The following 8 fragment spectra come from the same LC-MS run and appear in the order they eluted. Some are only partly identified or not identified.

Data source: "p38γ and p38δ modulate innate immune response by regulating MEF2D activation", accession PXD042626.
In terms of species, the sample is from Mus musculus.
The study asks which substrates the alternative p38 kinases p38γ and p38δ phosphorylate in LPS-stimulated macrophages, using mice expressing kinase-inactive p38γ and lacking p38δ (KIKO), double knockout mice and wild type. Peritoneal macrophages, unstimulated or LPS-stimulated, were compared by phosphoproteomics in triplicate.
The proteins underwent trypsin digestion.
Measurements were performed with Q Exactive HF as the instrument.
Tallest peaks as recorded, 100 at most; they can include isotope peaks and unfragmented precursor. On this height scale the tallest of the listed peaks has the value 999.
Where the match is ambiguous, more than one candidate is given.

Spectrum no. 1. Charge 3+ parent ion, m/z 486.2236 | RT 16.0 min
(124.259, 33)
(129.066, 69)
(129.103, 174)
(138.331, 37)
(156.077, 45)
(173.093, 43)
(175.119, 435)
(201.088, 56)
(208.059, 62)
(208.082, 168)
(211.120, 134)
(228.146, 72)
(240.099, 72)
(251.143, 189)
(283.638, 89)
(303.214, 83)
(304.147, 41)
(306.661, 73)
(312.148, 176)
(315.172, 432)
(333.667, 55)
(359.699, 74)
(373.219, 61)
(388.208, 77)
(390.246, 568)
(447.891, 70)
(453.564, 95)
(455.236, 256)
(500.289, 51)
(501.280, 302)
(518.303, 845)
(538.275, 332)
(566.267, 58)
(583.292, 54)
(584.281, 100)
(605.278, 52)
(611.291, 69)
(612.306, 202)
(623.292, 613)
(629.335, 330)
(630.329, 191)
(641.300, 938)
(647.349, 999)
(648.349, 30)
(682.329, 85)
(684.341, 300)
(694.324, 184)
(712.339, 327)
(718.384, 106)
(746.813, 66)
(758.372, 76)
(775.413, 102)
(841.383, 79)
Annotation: 129.066 int. GA, 173.093 int. AE-CO, 175.119 y1, 201.088 int. AE, 211.120 b2-NH3, 228.146 b2, 251.143 y4-NH3^2, 303.214 y2, 315.172 y5-H2O^2, 359.699 y6^2, 373.219 y3-NH3, 388.208 y7^2, 390.246 y3, 453.564 parent-H3PO4^3, 455.236 b5-H3PO4, 500.289 y4-H2O, 501.280 y4-NH3, 518.303 y4, 566.267 y11-H3PO4^2, 584.281 b6-H3PO4, 629.335 y5-H2O, 630.329 y5-NH3, 641.300 b7-H3PO4, 647.349 y5, 648.349 y5 isotope, 712.339 b8-H3PO4, 718.384 y6, 758.372 y7-NH3, 775.413 y7, 841.383 b9-H3PO4
Possible peptides:
1. ARASS(+79.97)EGAEQSKR (0.50)
2. ARAS(+79.97)SEGAEQSKR (0.50)
Source protein: Bridging integrator 2 (Bin2, D3Z6Q9)
Protein's organism: Mus musculus

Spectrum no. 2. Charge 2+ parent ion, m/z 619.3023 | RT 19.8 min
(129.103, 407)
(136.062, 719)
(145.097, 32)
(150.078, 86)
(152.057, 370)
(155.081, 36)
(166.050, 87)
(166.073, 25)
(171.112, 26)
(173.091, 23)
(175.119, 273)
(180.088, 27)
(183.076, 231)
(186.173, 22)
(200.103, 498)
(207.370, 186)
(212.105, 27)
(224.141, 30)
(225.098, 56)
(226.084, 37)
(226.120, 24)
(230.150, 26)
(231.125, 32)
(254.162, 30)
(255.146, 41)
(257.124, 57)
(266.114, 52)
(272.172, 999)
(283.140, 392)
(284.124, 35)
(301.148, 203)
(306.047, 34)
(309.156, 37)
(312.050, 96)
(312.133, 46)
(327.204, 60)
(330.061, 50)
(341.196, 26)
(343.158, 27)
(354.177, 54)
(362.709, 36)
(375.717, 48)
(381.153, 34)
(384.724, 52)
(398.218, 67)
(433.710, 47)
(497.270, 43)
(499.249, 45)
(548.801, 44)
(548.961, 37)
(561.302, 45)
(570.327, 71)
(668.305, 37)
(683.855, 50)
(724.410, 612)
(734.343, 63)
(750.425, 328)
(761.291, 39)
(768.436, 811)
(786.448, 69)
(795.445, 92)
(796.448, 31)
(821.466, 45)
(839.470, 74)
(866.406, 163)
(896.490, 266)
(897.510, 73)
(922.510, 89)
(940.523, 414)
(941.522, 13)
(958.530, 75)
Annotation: 145.097 int. TA-CO, 155.081 int. TA-H2O, 173.091 int. TA, 175.119 y1, 183.076 b2-NH3, 200.103 b2, 230.150 int. TK, 254.162 y2-H2O, 255.146 y2-NH3, 272.172 y2, 283.140 b3-H2O, 284.124 b3-NH3, 301.148 b3, 327.204 int. PTK, 341.196 y3-H3PO4, 354.177 b4-H2O, 384.724 y7-H3PO4^2, 433.710 y7^2, 570.327 y5-H3PO4, 668.305 y5, 768.436 y7-H3PO4, 839.470 y8-H3PO4, 866.406 y7, 940.523 y9-H3PO4, 941.522 y9-H3PO4 isotope
Possible peptides:
1. AQTAPTKTS(+79.97)PR (0.95)
Mass error: +3.0 ppm
Source protein: E3 ubiquitin-protein ligase TRIP12 (Trip12, G5E870)
Protein's organism: Mus musculus
Order not shown by the fragments: A1-Q2, P5-T6, K7-S9

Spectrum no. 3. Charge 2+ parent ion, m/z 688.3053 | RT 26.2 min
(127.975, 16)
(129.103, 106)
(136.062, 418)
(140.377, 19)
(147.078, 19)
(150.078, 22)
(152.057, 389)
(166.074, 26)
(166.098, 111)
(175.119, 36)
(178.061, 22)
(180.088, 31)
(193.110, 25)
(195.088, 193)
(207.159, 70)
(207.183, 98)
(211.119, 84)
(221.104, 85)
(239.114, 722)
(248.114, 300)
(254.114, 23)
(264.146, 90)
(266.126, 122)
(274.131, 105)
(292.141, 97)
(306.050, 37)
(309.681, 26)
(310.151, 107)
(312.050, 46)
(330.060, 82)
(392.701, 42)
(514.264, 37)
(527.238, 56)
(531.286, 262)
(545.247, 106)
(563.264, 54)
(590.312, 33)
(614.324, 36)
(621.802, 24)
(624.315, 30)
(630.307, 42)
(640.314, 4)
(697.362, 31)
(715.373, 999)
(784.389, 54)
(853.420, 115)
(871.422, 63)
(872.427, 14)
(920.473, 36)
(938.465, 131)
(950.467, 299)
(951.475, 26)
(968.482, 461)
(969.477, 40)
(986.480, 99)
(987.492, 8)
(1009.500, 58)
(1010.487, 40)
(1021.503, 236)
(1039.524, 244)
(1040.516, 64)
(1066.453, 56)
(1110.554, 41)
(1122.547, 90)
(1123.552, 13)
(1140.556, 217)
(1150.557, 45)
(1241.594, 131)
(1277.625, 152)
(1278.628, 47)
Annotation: 211.119 a2, 221.104 b2-H2O, 239.114 b2, 292.141 b3-H2O, 310.151 b3, 392.701 y8-H3PO4^2, 514.264 y5-NH3, 531.286 y5, 697.362 y7-H2O, 715.373 y7, 784.389 y8-H3PO4, 871.422 y9-H3PO4, 872.427 y9-H3PO4 isotope, 968.482 y10-H3PO4, 969.477 y10-H3PO4 isotope, 1039.524 y11-H3PO4, 1066.453 y10, 1140.556 y12-H3PO4
Possible peptides:
1. HTAPSS(+79.97)PSPGTRT (0.95)
Mass error: +2.3 ppm
Source protein: Transforming growth factor-beta receptor-associated protein 1 (Tgfbrap1, Q3UR70)
Protein's organism: Mus musculus
Order not shown by the fragments: H1-T2, P4-S6, P7-S8, P9-T13

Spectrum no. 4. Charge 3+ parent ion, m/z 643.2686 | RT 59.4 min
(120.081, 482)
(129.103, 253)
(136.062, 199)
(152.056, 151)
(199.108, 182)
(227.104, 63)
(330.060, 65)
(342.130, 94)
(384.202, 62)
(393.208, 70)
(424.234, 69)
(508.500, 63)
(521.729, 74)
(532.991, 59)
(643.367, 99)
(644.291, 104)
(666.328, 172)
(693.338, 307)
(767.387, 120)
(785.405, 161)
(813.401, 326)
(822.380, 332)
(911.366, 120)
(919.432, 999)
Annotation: 120.081 imm(F), 129.103 y1-H2O, 199.108 int. PE-CO, 227.104 int. PE, 342.130 int. PED, 384.202 b4-H3PO4, 644.291 int. PEDSSK, 693.338 y6, 822.380 y7, 911.366 b9-H3PO4, 919.432 y8
Possible peptides:
1. ASS(+79.97)RVS(+79.97)GGFPEDSSKEK (0.35)
2. AS(+79.97)SRVS(+79.97)GGFPEDSSKEK (0.35)
3. AS(+79.97)S(+79.97)RVSGGFPEDSSKEK (0.20)
Source protein: Syntaxin-7 (Stx7, O70439)
Protein's organism: Mus musculus

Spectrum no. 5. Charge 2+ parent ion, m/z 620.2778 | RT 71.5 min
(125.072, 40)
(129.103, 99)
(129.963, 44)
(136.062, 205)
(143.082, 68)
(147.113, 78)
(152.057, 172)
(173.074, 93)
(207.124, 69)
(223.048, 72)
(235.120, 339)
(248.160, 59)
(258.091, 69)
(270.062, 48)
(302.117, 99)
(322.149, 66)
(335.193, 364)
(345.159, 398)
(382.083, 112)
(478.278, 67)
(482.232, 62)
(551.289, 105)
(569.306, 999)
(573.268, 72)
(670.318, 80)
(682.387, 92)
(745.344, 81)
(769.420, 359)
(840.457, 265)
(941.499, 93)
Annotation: 129.103 y1-H2O, 147.113 y1, 207.124 int. PH-CO, 235.120 int. PH, 248.160 y2, 302.117 b3-H3PO4, 322.149 int. PHS, 335.193 y3, 382.083 b3-H2O, 551.289 y5-H2O, 569.306 y5, 573.268 b6-H3PO4, 670.318 b7-H3PO4, 682.387 y6, 769.420 y7, 840.457 y8, 941.499 y9
Possible peptides:
1. S(+79.97)MTASLPHSTK (0.98)
Mass error: +3.6 ppm
Source protein: Macrophage scavenger receptor types I and II (Msr1, P30204)
Protein's organism: Mus musculus
Order not shown by the fragments: S1-M2, P7-H8

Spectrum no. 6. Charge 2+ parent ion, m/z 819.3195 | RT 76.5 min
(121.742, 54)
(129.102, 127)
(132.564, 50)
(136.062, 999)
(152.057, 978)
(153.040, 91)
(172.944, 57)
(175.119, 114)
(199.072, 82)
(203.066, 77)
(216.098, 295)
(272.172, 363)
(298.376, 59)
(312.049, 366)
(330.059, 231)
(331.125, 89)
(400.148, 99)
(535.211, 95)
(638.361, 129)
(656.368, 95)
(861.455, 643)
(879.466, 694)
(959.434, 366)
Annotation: 175.119 y1, 199.072 b2-NH3, 216.098 b2, 272.172 y2, 331.125 b3, 400.148 b4-H3PO4, 638.361 y6-H3PO4, 879.466 y9-H3PO4, 959.434 y9-H2O
Possible peptides:
1. SQDS(+79.97)YPGSPSLS(+79.97)PR (0.55)
2. SQDSYPGS(+79.97)PSLS(+79.97)PR (0.25)
3. SQDS(+79.97)YPGSPS(+79.97)LSPR (0.05)
4. SQDS(+79.97)YPGS(+79.97)PSLSPR (0.05)
Source protein: Ran-binding protein 10 (Ranbp10, Q6VN19)
Protein's organism: Mus musculus

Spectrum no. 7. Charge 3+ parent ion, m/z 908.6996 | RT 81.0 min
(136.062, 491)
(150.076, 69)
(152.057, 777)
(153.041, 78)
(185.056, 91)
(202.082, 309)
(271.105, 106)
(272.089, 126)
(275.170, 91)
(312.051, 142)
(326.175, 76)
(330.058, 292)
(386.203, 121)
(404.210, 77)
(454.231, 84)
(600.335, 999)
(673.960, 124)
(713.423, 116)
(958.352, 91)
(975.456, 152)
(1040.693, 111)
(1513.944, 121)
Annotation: -
Possible peptides: no reliable match

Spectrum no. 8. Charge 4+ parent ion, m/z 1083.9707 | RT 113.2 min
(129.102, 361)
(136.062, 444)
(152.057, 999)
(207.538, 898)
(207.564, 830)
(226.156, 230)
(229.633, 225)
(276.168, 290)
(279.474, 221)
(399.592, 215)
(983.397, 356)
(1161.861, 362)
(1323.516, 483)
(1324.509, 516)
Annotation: 226.156 b2, 276.168 y2, 983.397 y8, 1323.516 y11, 1324.509 y11 isotope
Possible peptides:
1. KPS(+79.97)ELNGEASKSQEMVHLVNKEPSET(+79.97)PDQC(+57.02)MTADETR (0.15)
2. KPSELNGEASKS(+79.97)QEMVHLVNKEPSET(+79.97)PDQC(+57.02)MTADETR (0.05)
3. KPSELNGEAS(+79.97)KSQEMVHLVNKEPSET(+79.97)PDQC(+57.02)MTADETR (0.05)
4. KPSELNGEASKSQEMVHLVNKEPS(+79.97)ET(+79.97)PDQC(+57.02)MTADETR (0.05)